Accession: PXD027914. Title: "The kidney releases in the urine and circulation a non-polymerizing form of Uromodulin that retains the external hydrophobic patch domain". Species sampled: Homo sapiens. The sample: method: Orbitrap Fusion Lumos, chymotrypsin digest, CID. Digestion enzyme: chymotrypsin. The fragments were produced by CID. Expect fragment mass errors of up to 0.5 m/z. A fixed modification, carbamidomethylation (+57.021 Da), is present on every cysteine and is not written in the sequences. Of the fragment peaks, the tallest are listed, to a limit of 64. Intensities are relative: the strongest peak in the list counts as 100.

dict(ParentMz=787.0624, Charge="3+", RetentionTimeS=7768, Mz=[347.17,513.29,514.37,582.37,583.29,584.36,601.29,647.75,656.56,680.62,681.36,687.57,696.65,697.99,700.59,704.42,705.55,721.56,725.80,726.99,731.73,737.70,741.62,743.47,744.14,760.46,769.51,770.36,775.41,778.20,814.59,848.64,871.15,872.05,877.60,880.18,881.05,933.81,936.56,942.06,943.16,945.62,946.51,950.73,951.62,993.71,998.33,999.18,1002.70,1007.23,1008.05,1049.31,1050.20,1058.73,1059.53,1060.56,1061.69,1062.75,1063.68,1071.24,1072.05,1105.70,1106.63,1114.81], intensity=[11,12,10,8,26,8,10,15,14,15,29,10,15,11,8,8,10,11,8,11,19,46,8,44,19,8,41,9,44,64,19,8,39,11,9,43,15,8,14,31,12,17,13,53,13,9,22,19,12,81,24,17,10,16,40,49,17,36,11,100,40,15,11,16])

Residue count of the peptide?
Its length is 20 residues.

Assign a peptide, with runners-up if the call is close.
#1 EILNMPNLNEEQRNGFIQSL [very strong]

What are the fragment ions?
[(1071.24, "b18(2+)"), (1007.23, "b17(2+)"), (778.20, "y7"), (950.73, "b16(2+)"), (880.18, "y15(2+)"), (1062.75, "y9"), (681.36, "b6-NH3"), (583.29, "b5-H2O"), (945.62, "y16(2+)"), (1114.81, "b19(2+)"), (1105.70, "b19-H2O(2+)"), (1002.70, "y17(2+)"), (347.17, "y3"), (1063.68, "y9 M+1"), (601.29, "b5"), (848.64, "b14(2+)"), (760.46, "y7-H2O")]